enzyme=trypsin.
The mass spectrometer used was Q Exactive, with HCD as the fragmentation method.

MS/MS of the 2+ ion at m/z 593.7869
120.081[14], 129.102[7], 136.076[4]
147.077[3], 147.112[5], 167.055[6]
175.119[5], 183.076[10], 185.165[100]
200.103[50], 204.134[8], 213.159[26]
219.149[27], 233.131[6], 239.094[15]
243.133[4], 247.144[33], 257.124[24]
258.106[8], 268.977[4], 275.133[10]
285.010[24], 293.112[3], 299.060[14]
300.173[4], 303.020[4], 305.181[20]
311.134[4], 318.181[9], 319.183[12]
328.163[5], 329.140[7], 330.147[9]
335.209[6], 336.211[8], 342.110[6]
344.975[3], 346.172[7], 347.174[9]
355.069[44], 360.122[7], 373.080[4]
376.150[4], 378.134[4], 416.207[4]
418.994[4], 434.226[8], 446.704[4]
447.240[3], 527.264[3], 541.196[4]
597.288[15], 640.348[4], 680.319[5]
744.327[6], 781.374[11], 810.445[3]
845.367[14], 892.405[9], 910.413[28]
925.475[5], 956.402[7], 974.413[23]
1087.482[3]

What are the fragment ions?
y_1 +K 147.112, y_2 +G 204.134, y_3 +T 305.181, y_4 +E 434.226, y_5 +Y 597.288, y_6 +M[Oxidation] 744.327, y_7 +T 845.367, y_8 +E 974.413, b_2 +VI 213.159, y_1-H2O 129.102, y_7-CH4SO 781.374, y_8-CH4SO 910.413, y_8-H2O 956.402, a_2 185.165, internal-ETM[Oxidation]-H2O 360.122, internal-ETM[Oxidation] 378.134, internal-ETM[Oxidation]Y 541.196, immonium Y 136.076

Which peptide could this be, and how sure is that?
VIETM[Oxidation]YETGK
Estimated probability: 99%

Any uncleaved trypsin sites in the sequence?
Zero missed sites.

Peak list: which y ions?
y1, y2, y3, y4, y5, y6, y7 and y8.

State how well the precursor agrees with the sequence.
Theory gives m/z 593.7866; the error is then +0.4 ppm.